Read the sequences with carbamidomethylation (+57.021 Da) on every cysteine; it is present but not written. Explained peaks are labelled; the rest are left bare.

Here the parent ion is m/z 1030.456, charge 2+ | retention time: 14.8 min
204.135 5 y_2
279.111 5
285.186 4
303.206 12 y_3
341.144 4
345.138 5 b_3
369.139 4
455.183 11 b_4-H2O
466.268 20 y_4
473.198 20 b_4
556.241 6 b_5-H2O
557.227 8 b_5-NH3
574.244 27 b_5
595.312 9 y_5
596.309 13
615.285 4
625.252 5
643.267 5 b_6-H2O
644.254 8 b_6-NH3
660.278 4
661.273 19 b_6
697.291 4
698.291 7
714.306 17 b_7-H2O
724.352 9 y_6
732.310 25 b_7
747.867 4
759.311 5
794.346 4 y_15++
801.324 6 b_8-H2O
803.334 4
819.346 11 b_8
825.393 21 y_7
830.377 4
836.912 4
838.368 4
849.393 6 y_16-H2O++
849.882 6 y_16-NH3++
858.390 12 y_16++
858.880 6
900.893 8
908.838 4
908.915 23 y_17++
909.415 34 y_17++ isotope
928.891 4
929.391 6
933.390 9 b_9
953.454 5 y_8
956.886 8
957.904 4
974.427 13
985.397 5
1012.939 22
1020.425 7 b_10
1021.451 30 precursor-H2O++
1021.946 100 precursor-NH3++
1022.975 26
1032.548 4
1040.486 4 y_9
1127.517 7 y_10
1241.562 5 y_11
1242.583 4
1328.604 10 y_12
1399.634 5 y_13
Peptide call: NETQTSASNSSQTEEYVGK
Certainty: 99%
Modified residues: none
Formula: C82H130N24O38
Monoisotopic mass: 2058.8978 Da
Observed mass: 2058.897 Da

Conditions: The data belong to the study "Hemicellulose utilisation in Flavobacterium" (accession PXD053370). Species of origin: Flavobacterium sp. F52. Experimental condition: strain: DSM2064 (UW101); material: whole cells; medium: minimal A medium with xyloglucan. Digestion enzyme: trypsin. The instrument used was Orbitrap Fusion.